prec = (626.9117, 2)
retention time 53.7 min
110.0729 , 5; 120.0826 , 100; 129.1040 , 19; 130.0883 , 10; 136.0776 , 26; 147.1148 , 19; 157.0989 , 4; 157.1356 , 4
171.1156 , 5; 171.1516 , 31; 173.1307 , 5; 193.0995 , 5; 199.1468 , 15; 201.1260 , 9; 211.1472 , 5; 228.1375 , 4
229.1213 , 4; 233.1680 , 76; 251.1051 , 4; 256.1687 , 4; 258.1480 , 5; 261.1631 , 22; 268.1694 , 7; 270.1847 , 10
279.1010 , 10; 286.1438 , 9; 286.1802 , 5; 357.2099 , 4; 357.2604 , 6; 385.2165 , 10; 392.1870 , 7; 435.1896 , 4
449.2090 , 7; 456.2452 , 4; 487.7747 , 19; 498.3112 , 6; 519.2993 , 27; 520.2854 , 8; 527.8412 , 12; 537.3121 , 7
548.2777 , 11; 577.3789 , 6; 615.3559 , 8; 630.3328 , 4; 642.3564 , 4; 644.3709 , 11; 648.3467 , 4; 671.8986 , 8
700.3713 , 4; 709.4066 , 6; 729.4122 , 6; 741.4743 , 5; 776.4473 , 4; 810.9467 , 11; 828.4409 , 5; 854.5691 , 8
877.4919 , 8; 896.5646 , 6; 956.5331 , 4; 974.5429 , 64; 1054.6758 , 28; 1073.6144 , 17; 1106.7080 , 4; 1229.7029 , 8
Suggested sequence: VVSLLDRLPLK [0.99]
Modified residues: none | Precursor mass error: +13.9 ppm | Explained intensity: 21% | Cleavages seen: 6 of 10 | Observed mass: 1251.809 Da | Order not shown by the fragments: D6-L8, P9-L10
Explained peaks:
110.0729 , 5 [n/a]; 120.0826 , 100 [n/a]; 129.1040 , 19 [y_1-H2O]; 130.0883 , 10 [y_1-NH3]; 136.0776 , 26 [n/a]; 147.1148 , 19 [y_1]; 157.0989 , 4 [n/a]; 157.1356 , 4 [n/a]
171.1156 , 5 [n/a]; 171.1516 , 31 [a_2]; 173.1307 , 5 [n/a]; 193.0995 , 5 [n/a]; 199.1468 , 15 [b_2]; 201.1260 , 9 [n/a]; 211.1472 , 5 [n/a]; 228.1375 , 4 [n/a]
229.1213 , 4 [n/a]; 233.1680 , 76 [n/a]; 251.1051 , 4 [n/a]; 256.1687 , 4 [n/a]; 258.1480 , 5 [n/a]; 261.1631 , 22 [n/a]; 268.1694 , 7 [b_3-H2O]; 270.1847 , 10 [n/a]
279.1010 , 10 [n/a]; 286.1438 , 9 [n/a]; 286.1802 , 5 [b_3]; 357.2099 , 4 [n/a]; 357.2604 , 6 [n/a]; 385.2165 , 10 [n/a]; 392.1870 , 7 [n/a]; 435.1896 , 4 [n/a]
449.2090 , 7 [n/a]; 456.2452 , 4 [n/a]; 487.7747 , 19 [n/a]; 498.3112 , 6 [n/a]; 519.2993 , 27 [n/a]; 520.2854 , 8 [n/a]; 527.8412 , 12 [y_9 2+]; 537.3121 , 7 [n/a]
548.2777 , 11 [n/a]; 577.3789 , 6 [y_10 2+]; 615.3559 , 8 [n/a]; 630.3328 , 4 [n/a]; 642.3564 , 4 [n/a]; 644.3709 , 11 [n/a]; 648.3467 , 4 [n/a]; 671.8986 , 8 [n/a]
700.3713 , 4 [n/a]; 709.4066 , 6 [n/a]; 729.4122 , 6 [n/a]; 741.4743 , 5 [y_6]; 776.4473 , 4 [n/a]; 810.9467 , 11 [n/a]; 828.4409 , 5 [n/a]; 854.5691 , 8 [n/a]
877.4919 , 8 [n/a]; 896.5646 , 6 [b_8]; 956.5331 , 4 [n/a]; 974.5429 , 64 [n/a]; 1054.6758 , 28 [y_9]; 1073.6144 , 17 [n/a]; 1106.7080 , 4 [b_10]; 1229.7029 , 8 [n/a]
Likely interfering peptide: FLYDLGVVPTKEPFQK [z=3] - 261.1631 b_2; 519.2993 y_4; 648.3467 y_5; 877.4919 y_7; 974.5429 y_8; 1073.6144 y_9; 1229.7029 y_11

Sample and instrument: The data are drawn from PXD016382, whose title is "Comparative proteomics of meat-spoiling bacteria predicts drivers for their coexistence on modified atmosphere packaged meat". Sample conditions: material: bacterial cells; medium: meat simulation medium; time: exponential growth phase. The digestion used trypsin. The fragmentation method was HCD, and the measurements were made on Q Exactive HF-X.